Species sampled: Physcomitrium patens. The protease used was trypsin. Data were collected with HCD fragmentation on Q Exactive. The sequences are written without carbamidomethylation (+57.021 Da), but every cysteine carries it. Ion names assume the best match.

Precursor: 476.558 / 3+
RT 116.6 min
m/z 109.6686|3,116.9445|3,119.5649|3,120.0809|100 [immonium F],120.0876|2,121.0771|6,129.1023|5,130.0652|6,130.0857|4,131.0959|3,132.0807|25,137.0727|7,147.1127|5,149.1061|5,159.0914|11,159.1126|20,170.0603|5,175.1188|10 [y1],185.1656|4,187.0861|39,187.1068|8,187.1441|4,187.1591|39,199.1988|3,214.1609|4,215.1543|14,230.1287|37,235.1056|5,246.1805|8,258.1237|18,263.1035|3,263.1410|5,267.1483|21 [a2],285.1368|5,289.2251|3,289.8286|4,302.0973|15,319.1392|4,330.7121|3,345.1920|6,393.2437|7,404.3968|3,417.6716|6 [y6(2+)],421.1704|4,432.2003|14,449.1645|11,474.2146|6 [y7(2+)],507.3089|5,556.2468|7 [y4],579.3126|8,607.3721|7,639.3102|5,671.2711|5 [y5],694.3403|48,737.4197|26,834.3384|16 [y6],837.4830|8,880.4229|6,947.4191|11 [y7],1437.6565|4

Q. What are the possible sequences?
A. FFSVIYDHEDR
P(correct): 98%
Next best: none in contention

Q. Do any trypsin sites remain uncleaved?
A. Count: 0.

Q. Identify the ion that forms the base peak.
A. m/z 120.0809 corresponds to immonium F, i.e. the immonium ion of phenylalanine.

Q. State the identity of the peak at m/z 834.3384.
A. Assignment for m/z 834.3384: y6, i.e. the last 6 residues (YDHEDR), charge 1+.